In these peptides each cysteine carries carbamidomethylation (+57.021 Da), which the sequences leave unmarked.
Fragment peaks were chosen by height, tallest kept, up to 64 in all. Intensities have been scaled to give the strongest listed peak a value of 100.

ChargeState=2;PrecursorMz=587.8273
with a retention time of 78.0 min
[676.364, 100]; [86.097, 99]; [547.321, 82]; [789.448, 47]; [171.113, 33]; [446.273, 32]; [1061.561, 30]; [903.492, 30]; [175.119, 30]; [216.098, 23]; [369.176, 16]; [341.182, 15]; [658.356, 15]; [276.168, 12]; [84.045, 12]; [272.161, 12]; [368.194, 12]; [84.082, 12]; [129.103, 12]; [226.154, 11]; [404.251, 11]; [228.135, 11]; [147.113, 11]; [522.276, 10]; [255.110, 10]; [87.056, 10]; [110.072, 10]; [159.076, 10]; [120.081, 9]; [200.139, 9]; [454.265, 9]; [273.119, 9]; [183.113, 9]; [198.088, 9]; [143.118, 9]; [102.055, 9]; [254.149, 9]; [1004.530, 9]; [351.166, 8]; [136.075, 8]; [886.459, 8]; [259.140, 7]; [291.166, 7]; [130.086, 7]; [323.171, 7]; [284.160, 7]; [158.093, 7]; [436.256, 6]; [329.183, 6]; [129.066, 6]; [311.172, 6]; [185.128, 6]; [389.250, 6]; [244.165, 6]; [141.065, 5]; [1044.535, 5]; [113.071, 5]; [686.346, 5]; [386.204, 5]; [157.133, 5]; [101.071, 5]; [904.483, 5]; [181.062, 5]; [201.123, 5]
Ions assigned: 175.119 is y1, 276.168 is y2, 389.250 is y3, 446.273 is y4, 547.321 is y5, 676.364 is y6, 789.448 is y7, 903.492 is y8, 1004.530 is y9, 1061.561 is y10, 171.113 is b2, 272.161 is b3, 386.204 is b4, 158.093 is y1-NH3, 259.140 is y2-NH3, 658.356 is y6-H2O, 886.459 is y8-NH3, 1044.535 is y10-NH3, 522.276 is y10-H2O(2+), 254.149 is b3-H2O, 368.194 is b4-H2O, 369.176 is b4-NH3, 143.118 is a2, 244.165 is a3, 141.065 is internal-GT-H2O, 159.076 is internal-GT, 198.088 is internal-TN-H2O, 200.139 is internal-NL-CO, 216.098 is internal-TN, 228.135 is internal-NL, 255.110 is internal-GTN-H2O, 273.119 is internal-GTN, 311.172 is internal-TNL-H2O, 329.183 is internal-TNL, 84.045 is immonium E-H2O, 86.097 is immonium L/I, 87.056 is immonium N, 102.055 is immonium E
First choice: LGTNLETGLTR (prob. 99%)
Elemental formula: C49H87N15O18; Calculated mass: 1173.6354 Da; Error: +4.0 ppm; Share of listed intensity explained: 79%; Protein's organism: Caenorhabditis elegans; Measured neutral mass: 1173.640 Da

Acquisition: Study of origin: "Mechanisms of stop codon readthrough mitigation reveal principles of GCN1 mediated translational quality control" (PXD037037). The study covers Caenorhabditis elegans and Homo sapiens. Proteolytic enzyme: trypsin. Instrument: Q Exactive HF (fragmentation by HCD).